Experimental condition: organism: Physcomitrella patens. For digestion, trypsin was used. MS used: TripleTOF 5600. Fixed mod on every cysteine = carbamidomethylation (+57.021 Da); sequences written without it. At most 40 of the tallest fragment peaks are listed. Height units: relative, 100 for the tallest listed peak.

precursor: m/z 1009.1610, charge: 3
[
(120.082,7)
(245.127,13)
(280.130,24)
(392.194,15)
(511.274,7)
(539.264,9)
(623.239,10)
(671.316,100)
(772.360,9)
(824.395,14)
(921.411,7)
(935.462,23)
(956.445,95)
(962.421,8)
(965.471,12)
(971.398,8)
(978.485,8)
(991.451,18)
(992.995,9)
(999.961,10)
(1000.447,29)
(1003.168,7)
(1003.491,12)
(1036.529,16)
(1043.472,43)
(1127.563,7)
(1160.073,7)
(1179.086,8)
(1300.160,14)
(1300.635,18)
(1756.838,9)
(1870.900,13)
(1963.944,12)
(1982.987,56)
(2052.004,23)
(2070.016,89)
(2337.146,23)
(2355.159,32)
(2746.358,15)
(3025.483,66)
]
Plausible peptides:
1. DPSGHEINALEQHITNLLSPSTPFFFN (90%)
Molecular formula: C137H201N35O43
Mass error: -0.2 ppm
Matched intensity: 78%
Measured neutral mass: 3024.461 Da
Termini: one end was not made by the enzyme
Peak annotations: 120.082 (Imm-F), 245.127 (internal-PF), 280.130 (y2+), 392.194 (internal-PFF), 539.264 (internal-PFFF), 623.239 (b6+), 671.316 (y5+), 772.360 (y6+), 921.411 (b9+), 935.462 (b17++), 956.445 (y8+), 1003.168 (prec-H2O+++), 1003.491 (prec-NH3+++), 1043.472 (y9+), 1127.563 (b21++), 1300.160 (b24++), 1756.838 (b16+), 1982.987 (b18+), 2052.004 (b19-H2O+), 2070.016 (b19+), 2337.146 (b22-H2O+), 2355.159 (b22+), 2746.358 (b25+), 3025.483 (prec+)